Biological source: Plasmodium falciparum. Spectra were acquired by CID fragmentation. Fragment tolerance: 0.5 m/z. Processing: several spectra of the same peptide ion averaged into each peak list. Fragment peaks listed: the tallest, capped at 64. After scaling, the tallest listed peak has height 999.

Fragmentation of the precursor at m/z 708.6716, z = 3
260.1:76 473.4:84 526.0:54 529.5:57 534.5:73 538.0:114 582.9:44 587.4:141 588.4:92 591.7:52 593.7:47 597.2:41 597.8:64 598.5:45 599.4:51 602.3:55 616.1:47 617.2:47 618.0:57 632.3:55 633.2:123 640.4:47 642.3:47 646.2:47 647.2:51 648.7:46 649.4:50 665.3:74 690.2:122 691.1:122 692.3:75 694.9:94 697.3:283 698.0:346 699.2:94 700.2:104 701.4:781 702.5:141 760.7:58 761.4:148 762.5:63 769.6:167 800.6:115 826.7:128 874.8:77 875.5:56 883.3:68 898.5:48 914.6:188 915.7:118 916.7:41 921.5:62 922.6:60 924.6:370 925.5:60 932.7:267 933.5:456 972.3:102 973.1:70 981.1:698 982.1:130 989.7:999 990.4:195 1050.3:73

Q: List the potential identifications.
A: SIIHFYC[+57.0215]EC[+57.0215]NVNNNVIK (99%)

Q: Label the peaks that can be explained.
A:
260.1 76 y2
473.4 84 y4
526.0 54 b8^2
529.5 57 n/a
534.5 73 n/a
538.0 114 y9^2
582.9 44 n/a
587.4 141 y5
588.4 92 n/a
591.7 52 n/a
593.7 47 n/a
597.2 41 n/a
597.8 64 n/a
598.5 45 b5
599.4 51 n/a
602.3 55 y10^2
616.1 47 n/a
617.2 47 n/a
618.0 57 n/a
632.3 55 n/a
633.2 123 n/a
640.4 47 n/a
642.3 47 n/a
646.2 47 n/a
647.2 51 n/a
648.7 46 n/a
649.4 50 n/a
665.3 74 n/a
690.2 122 n/a
691.1 122 n/a
692.3 75 n/a
694.9 94 n/a
697.3 283 n/a
698.0 346 n/a
699.2 94 n/a
700.2 104 n/a
701.4 781 y6
702.5 141 y6 isotope
760.7 58 n/a
761.4 148 b6
762.5 63 b6 isotope
769.6 167 b12^2
800.6 115 y7
826.7 128 b13^2
874.8 77 n/a
875.5 56 n/a
883.3 68 n/a
898.5 48 n/a
914.6 188 y8
915.7 118 y8 isotope
916.7 41 n/a
921.5 62 b7
922.6 60 n/a
924.6 370 n/a
925.5 60 n/a
932.7 267 n/a
933.5 456 n/a
972.3 102 n/a
973.1 70 n/a
981.1 698 n/a
982.1 130 n/a
989.7 999 b16^2
990.4 195 n/a
1050.3 73 n/a

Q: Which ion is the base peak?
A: It is b16^2 at m/z 989.7: the first 16 residues (SIIHFYCECNVNNNVI), charge 2+.

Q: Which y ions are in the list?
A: y2, y4, y5, y6, y7, y8, y9 and y10.

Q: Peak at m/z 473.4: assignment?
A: Assignment for m/z 473.4: y4, i.e. the last 4 residues (NVIK), charge 1+.